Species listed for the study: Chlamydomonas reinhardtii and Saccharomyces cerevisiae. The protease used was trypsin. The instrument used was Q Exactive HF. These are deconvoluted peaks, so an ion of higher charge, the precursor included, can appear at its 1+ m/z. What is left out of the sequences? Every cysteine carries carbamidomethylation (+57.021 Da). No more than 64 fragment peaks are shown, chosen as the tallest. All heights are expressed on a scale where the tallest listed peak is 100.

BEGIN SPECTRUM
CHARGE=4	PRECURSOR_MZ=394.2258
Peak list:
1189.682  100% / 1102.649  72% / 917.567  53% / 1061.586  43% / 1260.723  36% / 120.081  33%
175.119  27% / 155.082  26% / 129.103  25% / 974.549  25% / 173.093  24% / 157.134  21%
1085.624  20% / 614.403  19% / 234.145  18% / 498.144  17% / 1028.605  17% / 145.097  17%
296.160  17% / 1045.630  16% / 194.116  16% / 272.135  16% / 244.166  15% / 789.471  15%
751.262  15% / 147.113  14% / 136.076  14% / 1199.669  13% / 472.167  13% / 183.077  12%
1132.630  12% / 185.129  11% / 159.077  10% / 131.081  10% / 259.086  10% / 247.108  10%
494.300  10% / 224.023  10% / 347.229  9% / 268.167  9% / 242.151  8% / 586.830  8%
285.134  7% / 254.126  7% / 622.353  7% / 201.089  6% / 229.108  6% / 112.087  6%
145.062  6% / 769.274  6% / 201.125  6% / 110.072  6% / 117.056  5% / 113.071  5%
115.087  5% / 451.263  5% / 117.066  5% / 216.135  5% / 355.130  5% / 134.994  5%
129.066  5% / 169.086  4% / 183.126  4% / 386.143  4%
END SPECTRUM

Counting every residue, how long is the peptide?
Peptide length = 14 residues.

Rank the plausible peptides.
EALASGQFRPLTRK
Match confidence: 0.99

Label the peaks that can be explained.
y1: 147.113
y5: 614.403
y7: 917.567
y8: 1045.630
y9: 1102.649
y10: 1189.682
y11: 1260.723
b2: 201.089
y1-H2O: 129.103
y8-NH3: 1028.605
y9-NH3: 1085.624
y10-NH3^2: 586.830
y11-NH3^2: 622.353
b2-H2O: 183.077
b3-H2O: 296.160
a2: 173.093
internal SG-CO: 117.066
internal AS-CO: 131.081
internal SG: 145.062
internal AL-CO: 157.134
internal AS: 159.077
internal AL: 185.129
imm. R-NH3: 112.087
imm. F: 120.081

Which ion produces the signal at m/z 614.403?
m/z 614.403: y5, the last 5 residues (PLTRK), charge 1+.

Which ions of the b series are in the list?
b2.

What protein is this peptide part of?
Elongation factor 3A (YEF3, P16521, Saccharomyces cerevisiae), residues 860 to 873.